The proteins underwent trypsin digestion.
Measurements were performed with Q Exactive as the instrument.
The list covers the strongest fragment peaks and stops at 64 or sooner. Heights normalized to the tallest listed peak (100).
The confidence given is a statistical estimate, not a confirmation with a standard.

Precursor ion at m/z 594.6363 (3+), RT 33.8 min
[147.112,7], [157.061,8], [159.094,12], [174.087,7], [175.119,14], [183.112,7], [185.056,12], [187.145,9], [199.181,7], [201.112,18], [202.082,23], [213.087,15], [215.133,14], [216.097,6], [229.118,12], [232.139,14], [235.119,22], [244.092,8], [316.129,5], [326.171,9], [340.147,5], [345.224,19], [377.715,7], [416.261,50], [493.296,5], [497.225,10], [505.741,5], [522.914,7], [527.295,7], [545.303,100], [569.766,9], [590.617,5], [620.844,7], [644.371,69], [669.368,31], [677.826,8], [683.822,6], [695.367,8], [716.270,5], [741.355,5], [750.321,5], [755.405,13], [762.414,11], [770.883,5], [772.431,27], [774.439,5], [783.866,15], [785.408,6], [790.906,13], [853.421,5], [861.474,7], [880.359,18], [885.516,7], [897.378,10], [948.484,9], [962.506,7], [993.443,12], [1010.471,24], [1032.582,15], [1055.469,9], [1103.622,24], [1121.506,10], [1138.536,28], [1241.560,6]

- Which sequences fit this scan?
  SNNEPHAFLQVEALGR - 0.99

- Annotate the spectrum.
  - 175.119: y1
- 232.139: y2
- 345.224: y3
- 416.261: y4
- 545.303: y5
- 644.371: y6
- 772.431: y7
- 885.516: y8
- 1032.582: y9
- 1103.622: y10
- 620.844: y11++
- 669.368: y12++
- 790.906: y14++
- 202.082: b2
- 316.129: b3
- 340.147: b6++
- 750.321: b7
- 897.378: b8
- 1010.471: b9
- 505.741: b9++
- 1138.536: b10
- 569.766: b10++
- 683.822: b12++
- 527.295: y5-H2O
- 755.405: y7-NH3
- 377.715: y7-H2O++
- 185.056: b2-NH3
- 880.359: b8-NH3
- 993.443: b9-NH3
- 497.225: b9-NH3++
- 1121.506: b10-NH3
- 174.087: a2
- 216.097: internal NE-CO
- 229.118: internal VE
- 235.119: internal PH
- 244.092: internal NE